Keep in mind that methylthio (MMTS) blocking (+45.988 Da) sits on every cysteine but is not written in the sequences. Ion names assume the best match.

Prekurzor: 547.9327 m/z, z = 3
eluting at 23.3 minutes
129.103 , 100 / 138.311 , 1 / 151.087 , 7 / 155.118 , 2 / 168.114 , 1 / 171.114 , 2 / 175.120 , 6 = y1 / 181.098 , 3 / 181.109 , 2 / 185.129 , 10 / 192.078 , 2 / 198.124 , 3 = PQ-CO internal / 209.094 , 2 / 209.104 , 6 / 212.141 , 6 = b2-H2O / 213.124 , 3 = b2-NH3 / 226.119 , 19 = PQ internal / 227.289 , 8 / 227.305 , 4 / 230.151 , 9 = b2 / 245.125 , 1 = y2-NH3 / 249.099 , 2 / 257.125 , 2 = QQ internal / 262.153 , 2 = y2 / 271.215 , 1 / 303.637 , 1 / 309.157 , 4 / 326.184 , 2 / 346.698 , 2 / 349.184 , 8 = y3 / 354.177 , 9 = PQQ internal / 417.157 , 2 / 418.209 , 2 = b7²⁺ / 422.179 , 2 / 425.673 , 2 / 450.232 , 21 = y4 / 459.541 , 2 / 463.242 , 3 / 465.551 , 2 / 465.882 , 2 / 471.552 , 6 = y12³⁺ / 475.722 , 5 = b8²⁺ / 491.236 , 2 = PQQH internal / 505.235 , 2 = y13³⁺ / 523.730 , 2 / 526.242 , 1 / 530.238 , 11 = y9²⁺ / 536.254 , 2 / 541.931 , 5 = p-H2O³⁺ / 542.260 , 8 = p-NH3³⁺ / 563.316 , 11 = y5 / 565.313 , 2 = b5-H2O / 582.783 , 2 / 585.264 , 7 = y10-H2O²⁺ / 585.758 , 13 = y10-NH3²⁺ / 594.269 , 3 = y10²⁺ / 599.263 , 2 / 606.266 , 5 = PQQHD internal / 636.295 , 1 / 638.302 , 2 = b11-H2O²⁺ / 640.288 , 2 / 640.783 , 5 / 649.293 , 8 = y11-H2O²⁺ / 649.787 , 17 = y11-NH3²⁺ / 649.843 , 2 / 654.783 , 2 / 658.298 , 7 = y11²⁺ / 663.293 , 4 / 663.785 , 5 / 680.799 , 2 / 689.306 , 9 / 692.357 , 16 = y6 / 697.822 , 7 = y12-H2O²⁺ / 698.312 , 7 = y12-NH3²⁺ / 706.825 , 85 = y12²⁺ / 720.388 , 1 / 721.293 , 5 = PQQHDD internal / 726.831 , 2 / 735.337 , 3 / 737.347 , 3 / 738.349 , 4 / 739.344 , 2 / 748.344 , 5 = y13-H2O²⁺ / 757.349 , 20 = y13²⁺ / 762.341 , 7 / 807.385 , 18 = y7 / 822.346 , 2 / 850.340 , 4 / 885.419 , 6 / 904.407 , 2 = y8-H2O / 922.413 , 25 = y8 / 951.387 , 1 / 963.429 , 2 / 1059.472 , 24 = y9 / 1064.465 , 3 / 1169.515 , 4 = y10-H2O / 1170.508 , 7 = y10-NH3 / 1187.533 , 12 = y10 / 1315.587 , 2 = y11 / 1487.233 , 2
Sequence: KTPQQHDDELTSSR - very high
PTMs: none | Matched intensity: 63%

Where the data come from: The sample was taken from Arabidopsis thaliana. Conditions of this sample: strain: Col-0; material: seedlings, 7-day-old; extract: streptavidin pull-down of biotinylated proteins, on-bead trypsin digest. Protease for the digest: trypsin. Recorded with HCD fragmentation (instrument: Orbitrap Exploris 480).